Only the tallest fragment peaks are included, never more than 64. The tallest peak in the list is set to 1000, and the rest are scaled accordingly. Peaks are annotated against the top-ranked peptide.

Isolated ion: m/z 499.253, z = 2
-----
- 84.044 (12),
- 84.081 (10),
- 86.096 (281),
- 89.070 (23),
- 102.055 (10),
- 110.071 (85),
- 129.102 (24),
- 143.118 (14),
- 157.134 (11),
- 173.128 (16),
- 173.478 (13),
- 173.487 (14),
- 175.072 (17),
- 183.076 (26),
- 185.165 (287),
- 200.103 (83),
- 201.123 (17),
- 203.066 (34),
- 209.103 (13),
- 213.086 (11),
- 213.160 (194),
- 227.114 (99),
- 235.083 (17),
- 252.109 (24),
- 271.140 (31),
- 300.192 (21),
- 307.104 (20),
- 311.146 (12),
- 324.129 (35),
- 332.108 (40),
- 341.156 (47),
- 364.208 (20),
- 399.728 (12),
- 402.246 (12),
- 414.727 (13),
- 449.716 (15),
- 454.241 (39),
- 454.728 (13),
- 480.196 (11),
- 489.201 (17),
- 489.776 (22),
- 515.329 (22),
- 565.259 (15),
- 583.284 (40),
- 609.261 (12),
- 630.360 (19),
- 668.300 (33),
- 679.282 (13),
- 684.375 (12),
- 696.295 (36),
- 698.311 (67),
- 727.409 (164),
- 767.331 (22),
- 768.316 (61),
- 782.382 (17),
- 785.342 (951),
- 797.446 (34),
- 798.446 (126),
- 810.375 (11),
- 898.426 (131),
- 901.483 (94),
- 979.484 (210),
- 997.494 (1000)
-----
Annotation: y2 +HA 227.114, y3 +N 341.156, y4 +L 454.241, y5 +E 583.284, y6 +D 698.311, y7 +S 785.342, y8 +L 898.426, y8++ 449.716, b2 +VL 213.160, b3 +S 300.192, b8++ 454.728, y2-H2O 209.103, y3-NH3 324.129, y7-H2O 767.331, y7-NH3 768.316, a2 185.165, precursor 997.494, int. LS-CO 173.128, int. SD-CO 175.072, int. LS 201.123, int. SD 203.066, int. NH 252.109, int. SDE 332.108, immonium E-H2O 84.044, immonium L/I 86.096, immonium E 102.055, immonium H 110.071
Top hit: VLSDELNHA (secure)
Mods: none
Elemental formula: C42H68N12O16
Calculated monoisotopic mass: 996.4876 Da
Bonds covered: 8 of 8
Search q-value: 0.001
Protein match: 2-amino-3-ketobutyrate coenzyme A ligase, mitochondrial (GCAT, O75600)
Protein positions: 152-160
Taxon: Homo sapiens
Neutral mass: 996.491 Da
Order not shown by the fragments: none

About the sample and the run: In terms of species, the sample is from Homo sapiens. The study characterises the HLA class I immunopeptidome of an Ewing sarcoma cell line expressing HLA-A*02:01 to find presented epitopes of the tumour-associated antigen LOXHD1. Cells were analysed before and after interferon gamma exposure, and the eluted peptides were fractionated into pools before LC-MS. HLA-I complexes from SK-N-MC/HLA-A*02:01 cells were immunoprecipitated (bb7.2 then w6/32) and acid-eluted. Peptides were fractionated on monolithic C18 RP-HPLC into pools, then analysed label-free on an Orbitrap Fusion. The sample: run type: fraction series; strain: SK-N-MC expressing HLA-A*02:01; material: cells; health: Ewing sarcoma; treatment: untreated; extract: HLA class I peptides (bb7.2 immunoprecipitation); fraction: 3. The workflow contained no protease digestion step. Recorded on Orbitrap Fusion.